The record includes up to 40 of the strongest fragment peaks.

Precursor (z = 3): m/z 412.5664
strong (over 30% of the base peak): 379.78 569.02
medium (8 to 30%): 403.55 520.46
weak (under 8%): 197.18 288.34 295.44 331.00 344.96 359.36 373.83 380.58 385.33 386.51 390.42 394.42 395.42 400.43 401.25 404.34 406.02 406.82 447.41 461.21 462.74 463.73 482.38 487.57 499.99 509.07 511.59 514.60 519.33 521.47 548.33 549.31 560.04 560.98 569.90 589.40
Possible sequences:
#1 VPIHLQSAQSR - high, 99%
Calculated monoisotopic mass: 1234.6782 Da | Intensity explained: 48% | Bonds covered: 5 of 10 | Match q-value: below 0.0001 | Taxon: Magallana gigas | Observed mass: 1234.677 Da
Interpreted peaks: b6 2+ = 344.96 | y7 2+ = 395.42 | y8 2+ = 463.73 | y9 2+ = 520.46 | y5 = 548.33 | y5 isotope = 549.31 | y10 2+ = 569.02

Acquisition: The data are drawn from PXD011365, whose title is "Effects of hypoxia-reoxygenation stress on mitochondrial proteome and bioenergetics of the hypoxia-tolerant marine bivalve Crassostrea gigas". The specimen is from Magallana gigas. Sample conditions: material: gill mitochondria; extract: phosphoprotein-enriched mitochondrial proteins. The enzyme used for digestion was trypsin. Low-resolution MS/MS; allow 0.5 m/z on fragment masses.